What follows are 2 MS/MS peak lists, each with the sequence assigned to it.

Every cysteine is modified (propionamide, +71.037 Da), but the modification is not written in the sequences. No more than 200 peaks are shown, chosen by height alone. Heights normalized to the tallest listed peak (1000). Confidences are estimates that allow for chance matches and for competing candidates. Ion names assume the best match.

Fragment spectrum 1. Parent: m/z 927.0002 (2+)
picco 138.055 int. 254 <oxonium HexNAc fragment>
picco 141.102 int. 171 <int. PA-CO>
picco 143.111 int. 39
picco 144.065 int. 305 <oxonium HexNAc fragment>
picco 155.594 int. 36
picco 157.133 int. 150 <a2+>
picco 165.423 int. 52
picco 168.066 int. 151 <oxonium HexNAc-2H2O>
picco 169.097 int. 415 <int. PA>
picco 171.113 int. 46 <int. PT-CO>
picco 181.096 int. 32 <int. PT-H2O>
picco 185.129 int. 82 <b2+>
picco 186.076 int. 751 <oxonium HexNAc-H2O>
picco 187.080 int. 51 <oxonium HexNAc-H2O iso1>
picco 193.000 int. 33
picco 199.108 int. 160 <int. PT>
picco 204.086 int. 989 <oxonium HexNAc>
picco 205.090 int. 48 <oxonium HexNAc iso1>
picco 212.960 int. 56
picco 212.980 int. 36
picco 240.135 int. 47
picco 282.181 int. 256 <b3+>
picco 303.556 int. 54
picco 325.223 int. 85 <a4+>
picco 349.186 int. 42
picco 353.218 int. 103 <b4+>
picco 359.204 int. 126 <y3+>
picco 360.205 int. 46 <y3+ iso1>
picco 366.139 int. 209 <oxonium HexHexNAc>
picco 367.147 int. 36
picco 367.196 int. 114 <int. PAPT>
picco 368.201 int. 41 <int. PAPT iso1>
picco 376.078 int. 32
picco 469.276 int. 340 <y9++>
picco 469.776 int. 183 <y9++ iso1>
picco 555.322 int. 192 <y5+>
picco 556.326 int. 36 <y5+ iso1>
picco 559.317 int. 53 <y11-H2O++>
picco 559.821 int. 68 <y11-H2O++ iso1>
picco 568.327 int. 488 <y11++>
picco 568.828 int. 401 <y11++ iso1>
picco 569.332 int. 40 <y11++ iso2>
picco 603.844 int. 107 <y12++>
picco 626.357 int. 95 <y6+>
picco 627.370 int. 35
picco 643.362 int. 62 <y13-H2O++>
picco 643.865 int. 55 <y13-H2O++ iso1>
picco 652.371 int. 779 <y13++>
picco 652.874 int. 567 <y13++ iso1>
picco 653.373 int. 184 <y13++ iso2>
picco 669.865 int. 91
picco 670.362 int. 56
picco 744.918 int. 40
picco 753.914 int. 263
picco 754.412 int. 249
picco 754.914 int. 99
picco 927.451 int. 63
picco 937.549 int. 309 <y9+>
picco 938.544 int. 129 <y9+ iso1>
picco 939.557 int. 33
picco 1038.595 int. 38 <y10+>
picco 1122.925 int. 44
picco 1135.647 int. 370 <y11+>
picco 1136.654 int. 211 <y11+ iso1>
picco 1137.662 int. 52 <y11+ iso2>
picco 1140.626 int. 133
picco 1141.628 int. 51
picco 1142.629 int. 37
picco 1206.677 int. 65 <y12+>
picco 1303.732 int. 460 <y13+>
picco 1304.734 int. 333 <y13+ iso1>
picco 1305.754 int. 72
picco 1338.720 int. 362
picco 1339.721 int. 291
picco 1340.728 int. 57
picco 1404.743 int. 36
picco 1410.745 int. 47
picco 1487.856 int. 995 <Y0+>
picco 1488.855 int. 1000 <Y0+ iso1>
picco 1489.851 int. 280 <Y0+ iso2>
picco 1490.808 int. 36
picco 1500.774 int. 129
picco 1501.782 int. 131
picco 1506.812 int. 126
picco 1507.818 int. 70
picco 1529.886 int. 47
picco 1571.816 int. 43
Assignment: ALPAPTPTLAPVPSR, carrying O-linked sugar of composition HexNAc1Hex1 (+365.132 Da) at an undetermined site
P(correct): 0.90
Close rivals: nothing close

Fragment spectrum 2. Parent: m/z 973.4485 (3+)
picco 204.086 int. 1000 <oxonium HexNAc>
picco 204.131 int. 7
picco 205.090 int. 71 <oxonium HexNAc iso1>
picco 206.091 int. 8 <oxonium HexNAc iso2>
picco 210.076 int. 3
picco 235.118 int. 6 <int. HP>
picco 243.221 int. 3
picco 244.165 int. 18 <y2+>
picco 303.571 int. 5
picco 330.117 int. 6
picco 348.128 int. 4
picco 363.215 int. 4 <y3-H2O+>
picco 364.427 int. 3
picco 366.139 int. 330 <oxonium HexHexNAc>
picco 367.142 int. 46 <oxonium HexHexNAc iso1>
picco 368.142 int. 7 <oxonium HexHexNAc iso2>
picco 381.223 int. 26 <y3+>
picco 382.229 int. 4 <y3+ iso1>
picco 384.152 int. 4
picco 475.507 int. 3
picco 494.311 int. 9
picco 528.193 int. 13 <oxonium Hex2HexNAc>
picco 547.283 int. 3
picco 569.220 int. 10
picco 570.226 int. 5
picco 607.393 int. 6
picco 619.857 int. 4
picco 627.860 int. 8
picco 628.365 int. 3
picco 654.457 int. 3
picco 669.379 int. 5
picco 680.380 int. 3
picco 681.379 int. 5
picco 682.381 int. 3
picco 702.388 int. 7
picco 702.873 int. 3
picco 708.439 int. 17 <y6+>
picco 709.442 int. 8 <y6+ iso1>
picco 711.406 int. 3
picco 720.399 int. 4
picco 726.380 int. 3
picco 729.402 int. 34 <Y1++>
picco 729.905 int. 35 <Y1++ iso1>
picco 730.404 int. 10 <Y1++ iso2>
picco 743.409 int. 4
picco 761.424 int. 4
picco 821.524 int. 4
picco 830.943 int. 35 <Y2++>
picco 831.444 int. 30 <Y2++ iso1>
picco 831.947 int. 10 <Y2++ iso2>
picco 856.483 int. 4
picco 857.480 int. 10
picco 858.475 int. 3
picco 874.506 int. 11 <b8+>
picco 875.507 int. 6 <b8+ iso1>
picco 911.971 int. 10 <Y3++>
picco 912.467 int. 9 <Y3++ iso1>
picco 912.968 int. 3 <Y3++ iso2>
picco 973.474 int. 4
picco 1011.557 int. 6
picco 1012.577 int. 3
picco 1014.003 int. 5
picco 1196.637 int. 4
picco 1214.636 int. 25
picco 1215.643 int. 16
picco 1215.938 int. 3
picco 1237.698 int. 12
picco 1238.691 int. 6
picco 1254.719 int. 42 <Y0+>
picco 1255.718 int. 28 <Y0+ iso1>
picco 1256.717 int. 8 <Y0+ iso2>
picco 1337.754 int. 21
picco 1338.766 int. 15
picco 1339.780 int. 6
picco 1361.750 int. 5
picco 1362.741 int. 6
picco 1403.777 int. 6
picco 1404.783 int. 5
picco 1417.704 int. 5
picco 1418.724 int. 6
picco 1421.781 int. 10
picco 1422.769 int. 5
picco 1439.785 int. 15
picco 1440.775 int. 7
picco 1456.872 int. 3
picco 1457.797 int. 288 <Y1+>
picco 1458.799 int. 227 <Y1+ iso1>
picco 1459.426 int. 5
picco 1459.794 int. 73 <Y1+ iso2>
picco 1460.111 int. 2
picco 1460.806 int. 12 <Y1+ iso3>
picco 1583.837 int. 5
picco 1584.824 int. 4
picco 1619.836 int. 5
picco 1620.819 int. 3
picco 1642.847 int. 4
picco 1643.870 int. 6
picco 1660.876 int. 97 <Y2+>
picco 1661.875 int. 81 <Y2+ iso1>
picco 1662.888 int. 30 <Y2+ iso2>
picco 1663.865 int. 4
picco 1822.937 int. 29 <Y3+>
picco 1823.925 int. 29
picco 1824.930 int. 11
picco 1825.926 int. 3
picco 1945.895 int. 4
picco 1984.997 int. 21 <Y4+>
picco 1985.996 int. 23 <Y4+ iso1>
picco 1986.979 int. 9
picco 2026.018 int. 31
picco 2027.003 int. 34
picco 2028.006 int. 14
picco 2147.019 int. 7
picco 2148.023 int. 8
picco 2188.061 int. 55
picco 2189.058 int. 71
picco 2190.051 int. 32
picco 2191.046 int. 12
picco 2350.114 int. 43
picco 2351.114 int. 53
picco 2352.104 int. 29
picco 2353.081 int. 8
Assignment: ATFN[+1663.6082]ITLIHPK
P(correct): 0.90
Close rivals: nothing close
Formula: C123H200N20O60 | Calculated mass: 2917.3214 Da

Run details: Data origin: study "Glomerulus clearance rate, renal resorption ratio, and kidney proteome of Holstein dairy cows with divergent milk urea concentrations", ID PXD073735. The sample material stems from Bos taurus. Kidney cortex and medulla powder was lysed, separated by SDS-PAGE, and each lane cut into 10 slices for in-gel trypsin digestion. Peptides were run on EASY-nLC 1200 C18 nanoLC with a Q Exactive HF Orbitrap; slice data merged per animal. Proteins were cut into peptides with trypsin. Measured on Q Exactive HF.